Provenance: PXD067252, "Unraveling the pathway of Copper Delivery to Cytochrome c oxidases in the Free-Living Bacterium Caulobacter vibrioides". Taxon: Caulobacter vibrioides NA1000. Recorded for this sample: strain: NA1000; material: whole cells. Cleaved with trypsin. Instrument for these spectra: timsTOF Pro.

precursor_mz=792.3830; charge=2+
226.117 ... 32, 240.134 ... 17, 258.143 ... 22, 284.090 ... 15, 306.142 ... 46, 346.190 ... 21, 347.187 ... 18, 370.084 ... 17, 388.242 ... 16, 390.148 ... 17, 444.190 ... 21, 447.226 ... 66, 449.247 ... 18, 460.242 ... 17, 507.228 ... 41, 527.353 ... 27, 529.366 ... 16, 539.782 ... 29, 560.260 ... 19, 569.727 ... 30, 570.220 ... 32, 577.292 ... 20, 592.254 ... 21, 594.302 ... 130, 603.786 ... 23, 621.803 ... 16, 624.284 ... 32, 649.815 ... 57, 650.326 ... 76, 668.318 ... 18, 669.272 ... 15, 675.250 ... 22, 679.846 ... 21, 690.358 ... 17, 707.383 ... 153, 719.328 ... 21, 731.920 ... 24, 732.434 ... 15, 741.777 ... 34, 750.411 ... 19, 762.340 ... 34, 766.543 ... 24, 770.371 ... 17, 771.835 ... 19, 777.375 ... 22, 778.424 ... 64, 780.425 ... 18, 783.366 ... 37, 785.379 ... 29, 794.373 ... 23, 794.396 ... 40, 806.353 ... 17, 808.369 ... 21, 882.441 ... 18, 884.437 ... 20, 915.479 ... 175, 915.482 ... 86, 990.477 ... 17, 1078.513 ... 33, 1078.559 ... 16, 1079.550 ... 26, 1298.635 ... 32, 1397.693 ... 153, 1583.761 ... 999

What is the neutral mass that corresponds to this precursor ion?
A neutral mass of 1582.751 Da follows from (m/z − 1.00728) × 2.

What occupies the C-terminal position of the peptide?
Residue: arginine (R).

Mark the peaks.
447.23 y4+, 594.30 y5+ +F, 707.38 y6+ +L, 778.42 y7+ +A, 915.48 y8+ +H, 1078.56 y9+ +Y, 539.78 y9++, 1298.64 y11+ +GY, 649.82 y11++, 1397.69 y12+ +V, 806.35 b7+, 990.48 b9+ +AL, 690.36 y6-NH3+, 449.25 y8-H2O++, 560.26 b10-H2O++, 258.14 a3+, 783.37 parent-H2O++, 1583.76 parent+

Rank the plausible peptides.
GEVGYYHALFTGNR
How sure: firm
Also possible: none in contention